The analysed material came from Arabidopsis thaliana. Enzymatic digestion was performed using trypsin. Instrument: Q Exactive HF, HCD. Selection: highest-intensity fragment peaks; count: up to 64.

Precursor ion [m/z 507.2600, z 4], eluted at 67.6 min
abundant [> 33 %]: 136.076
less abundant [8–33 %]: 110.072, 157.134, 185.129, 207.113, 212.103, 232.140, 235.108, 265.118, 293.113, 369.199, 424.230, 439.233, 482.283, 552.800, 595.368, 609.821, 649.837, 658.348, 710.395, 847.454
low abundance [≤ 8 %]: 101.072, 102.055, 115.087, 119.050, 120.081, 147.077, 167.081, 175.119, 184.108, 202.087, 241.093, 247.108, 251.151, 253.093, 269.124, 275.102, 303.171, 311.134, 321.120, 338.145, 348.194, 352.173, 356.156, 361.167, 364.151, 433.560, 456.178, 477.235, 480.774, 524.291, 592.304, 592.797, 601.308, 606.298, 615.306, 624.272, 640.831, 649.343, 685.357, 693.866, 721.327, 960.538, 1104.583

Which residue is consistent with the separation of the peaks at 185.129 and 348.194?
The separation is 163.065, consistent with tyrosine (Y) at residue mass 163.063.

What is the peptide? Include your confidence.
LAYEYAPNGSLHDILHGR
Certainty: 0.99
Next best: none found

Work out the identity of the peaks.
y1 +R (175.119) | y2 +G (232.140) | y3 +H (369.199) | y4 +L (482.283) | y5 +I (595.368) | y6 +D (710.395) | y7 +H (847.454) | y7++ (424.230) | y8 +L (960.538) | y8++ (480.774) | y9++ +S (524.291) | y10 +G (1104.583) | y10++ (552.800) | y11++ +N (609.821) | y12++ +P (658.348) | y12+++ (439.233) | y13++ +A (693.866) | b2 +LA (185.129) | b3 +Y (348.194) | b4 +E (477.235) | y3-NH3 (352.173) | y11-NH3++ (601.308) | y12-H2O++ (649.343) | y12-NH3++ (649.837) | y13-NH3++ (685.357) | a2 (157.134) | internal PN-CO (184.108) | internal AY-CO (207.113) | internal PN (212.103) | internal AY (235.108) | internal LH (251.151) | internal HD (253.093) | internal YE-CO (265.118) | internal PNG (269.124) | internal YE-H2O (275.102) | internal YE (293.113) | internal PNGS (356.156) | internal AYE (364.151) | internal YEY (456.178) | internal PNGSLH (606.298) | immonium E (102.055) | immonium H (110.072) | immonium Y (136.076)

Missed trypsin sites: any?
Missed cleavages: none.

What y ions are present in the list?
y1, y2, y3, y4, y5, y6, y7, y8, y9, y10, y11, y12 and y13.